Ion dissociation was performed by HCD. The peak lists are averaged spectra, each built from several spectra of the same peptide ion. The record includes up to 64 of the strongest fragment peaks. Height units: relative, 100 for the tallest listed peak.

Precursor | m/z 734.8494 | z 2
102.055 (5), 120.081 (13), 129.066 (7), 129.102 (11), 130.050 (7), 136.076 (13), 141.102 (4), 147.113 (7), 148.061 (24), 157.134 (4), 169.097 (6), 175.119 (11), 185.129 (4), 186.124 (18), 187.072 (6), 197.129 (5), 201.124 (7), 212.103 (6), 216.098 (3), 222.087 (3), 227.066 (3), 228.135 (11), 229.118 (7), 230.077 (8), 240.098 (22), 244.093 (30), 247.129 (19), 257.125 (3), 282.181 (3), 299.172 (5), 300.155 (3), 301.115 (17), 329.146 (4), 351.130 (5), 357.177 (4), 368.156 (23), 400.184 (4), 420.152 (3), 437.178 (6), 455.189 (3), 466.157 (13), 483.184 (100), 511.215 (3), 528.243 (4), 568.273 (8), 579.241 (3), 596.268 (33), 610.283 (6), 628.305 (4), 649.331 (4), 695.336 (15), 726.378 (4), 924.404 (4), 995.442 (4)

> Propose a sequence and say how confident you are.
Q(-17.03)QQDLVNDALNVE (99%)

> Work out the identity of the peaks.
102.06: immonium E | 130.05: y1-18 | 148.06: y1 | 157.13: int(AL-28) | 185.13: int(AL) | 187.07: int(DA) | 212.10: a2 | 216.10: int(QD-28) | 222.09: b2-18 | 228.14: int(LN) | 229.12: y2-18 | 230.08: int(ND) | 240.10: b2 | 244.09: int(QD) | 247.13: y2 | 257.13: int(QQ) | 299.17: int(ALN) | 300.16: int(DAL) | 301.12: int(NDA) | 329.15: int(VND) | 351.13: b3-17 | 357.18: int(QDL) | 368.16: b3 | 400.18: int(VNDA) | 455.19: a4 | 466.16: b4-17 | 483.18: b4 | 568.27: a5 | 579.24: b5-17 | 596.27: b5 | 695.34: b6 | 924.40: b8 | 995.44: b9

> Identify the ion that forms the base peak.
m/z 483.184 is due to b4, that is, the first 4 residues (QQQD), charge 1+.

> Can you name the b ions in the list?
b2, b3, b4, b5, b6, b8 and b9.

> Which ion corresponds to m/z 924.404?
The ion b8 accounts for m/z 924.404: the first 8 residues (QQQDLVND), charge 1+.

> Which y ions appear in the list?
y1 and y2.